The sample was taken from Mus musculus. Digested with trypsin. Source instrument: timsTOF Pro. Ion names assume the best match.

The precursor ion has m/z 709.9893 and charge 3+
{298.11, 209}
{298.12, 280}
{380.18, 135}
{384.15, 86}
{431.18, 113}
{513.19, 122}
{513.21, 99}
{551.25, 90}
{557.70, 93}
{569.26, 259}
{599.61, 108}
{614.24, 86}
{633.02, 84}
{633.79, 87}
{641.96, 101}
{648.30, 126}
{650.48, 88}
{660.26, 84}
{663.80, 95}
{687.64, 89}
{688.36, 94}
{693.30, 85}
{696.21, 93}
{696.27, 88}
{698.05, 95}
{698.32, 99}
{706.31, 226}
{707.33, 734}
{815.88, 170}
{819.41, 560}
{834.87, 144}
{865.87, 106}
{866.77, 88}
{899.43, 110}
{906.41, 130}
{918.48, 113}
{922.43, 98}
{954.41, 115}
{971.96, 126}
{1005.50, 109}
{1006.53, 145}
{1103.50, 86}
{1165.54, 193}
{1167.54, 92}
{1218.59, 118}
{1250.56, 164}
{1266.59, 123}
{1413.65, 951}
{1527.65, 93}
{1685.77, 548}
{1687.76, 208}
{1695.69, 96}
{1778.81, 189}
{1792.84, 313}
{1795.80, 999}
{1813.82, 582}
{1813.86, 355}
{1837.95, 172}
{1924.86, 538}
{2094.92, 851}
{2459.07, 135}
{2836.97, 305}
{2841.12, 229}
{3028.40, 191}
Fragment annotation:
569.26,y5
706.31,y6 +H
819.41,y7 +L
918.48,y8 +V
1005.50,y9 +S
1165.54,y10 +C(cam)
1266.59,y11 +T
633.79,y11²⁺
1413.65,y12 +F
707.33,y12²⁺
1685.77,y15 +GNT
1813.82,y16 +Q
551.25,y5-H2O
698.32,y12-H2O²⁺
834.87,y15-NH3²⁺
1795.80,y16-H2O
1924.86,y17-NH3
298.12,b2-NH3
Top hit: WQQGNTFTC(cam)SVLHEGLHN
ID confidence: confident, 99%
Alternative assignments: none close
Mods: carbamidomethylation on C9
Elemental formula: C92H134N28O29S
Precursor error: -6.2 ppm
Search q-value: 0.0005
Precursor neutral mass: 2126.946 Da
Termini: one end was not made by the enzyme
Order taken from the database: W1-Q2, G4-T6, E14-N18